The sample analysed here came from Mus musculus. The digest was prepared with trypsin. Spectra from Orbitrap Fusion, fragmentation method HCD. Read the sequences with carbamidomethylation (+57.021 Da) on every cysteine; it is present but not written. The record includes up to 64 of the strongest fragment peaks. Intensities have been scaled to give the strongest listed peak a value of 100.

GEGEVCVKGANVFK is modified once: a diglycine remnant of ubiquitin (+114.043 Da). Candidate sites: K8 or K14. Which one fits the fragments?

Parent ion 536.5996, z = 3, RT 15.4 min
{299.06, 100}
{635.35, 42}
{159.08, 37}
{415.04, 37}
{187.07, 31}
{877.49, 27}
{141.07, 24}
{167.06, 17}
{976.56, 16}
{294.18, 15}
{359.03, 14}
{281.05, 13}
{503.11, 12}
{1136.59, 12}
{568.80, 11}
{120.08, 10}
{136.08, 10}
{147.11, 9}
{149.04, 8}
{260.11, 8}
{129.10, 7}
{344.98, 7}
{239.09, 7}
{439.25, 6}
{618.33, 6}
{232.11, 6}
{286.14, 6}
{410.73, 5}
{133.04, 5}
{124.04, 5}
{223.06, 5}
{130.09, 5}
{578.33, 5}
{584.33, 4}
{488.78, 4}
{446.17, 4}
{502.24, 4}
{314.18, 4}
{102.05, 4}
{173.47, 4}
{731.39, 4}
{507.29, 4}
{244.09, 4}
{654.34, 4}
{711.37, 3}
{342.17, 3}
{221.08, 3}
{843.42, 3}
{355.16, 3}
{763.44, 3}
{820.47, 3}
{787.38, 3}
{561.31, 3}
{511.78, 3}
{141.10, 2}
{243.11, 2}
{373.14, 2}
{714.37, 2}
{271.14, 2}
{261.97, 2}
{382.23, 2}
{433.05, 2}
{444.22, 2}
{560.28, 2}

Site = K8; peptide = GEGEVCVK(gg)GANVFK. Fits K8, not K14: y1 at 147.11, y2 at 294.18 and y6 at 635.35.

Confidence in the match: very high, 99%
Annotated peaks: 102.05 E immonium, 120.08 F immonium, 129.10 y1-H2O, 130.09 y1-NH3, 133.04 C(cam) immonium, 147.11 y1, 159.08 a2, 187.07 b2, 232.11 int VC-CO, 243.11 int GAN, 244.09 b3, 260.11 int VC, 286.14 int GEV, 294.18 y2, 342.17 int GANV, 373.14 b4, 439.25 y7 2+, 446.17 int GEVC, 488.78 y8 2+, 502.24 int CVK(gg), 507.29 y4, 560.28 y9-NH3 2+, 568.80 y9 2+, 578.33 y5, 618.33 y10 2+, 635.35 y6, 711.37 y12 2+, 877.49 y7, 976.56 y8, 1136.59 y9